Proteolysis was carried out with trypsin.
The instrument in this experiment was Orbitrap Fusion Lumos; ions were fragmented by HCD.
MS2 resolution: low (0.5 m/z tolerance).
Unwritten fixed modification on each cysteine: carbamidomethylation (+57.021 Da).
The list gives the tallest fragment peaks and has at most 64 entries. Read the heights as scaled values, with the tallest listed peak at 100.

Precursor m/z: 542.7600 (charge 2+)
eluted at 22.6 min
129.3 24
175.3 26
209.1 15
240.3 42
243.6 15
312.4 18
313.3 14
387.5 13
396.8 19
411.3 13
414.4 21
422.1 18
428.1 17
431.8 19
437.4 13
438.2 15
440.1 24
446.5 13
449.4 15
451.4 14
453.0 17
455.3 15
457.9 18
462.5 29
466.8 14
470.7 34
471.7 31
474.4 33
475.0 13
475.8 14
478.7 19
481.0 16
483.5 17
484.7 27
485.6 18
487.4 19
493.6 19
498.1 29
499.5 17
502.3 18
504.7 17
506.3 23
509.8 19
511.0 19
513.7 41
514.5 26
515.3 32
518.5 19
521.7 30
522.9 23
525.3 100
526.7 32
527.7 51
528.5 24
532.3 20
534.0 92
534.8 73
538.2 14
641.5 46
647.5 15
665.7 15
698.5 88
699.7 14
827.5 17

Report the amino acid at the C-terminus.
R, that is, arginine.

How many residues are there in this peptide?
Peptide length = 10 residues.

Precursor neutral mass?
1083.505 Da [(m/z − 1.00728) × 2].

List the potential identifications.
GSLEGNSQHR (99%)

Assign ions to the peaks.
175.3 (y1); 240.3 (b3-H2O); 312.4 (y2); 387.5 (b4); 414.4 (y7(2+)); 534.0 (precursor-H2O(2+)); 641.5 (y5); 698.5 (y6); 827.5 (y7)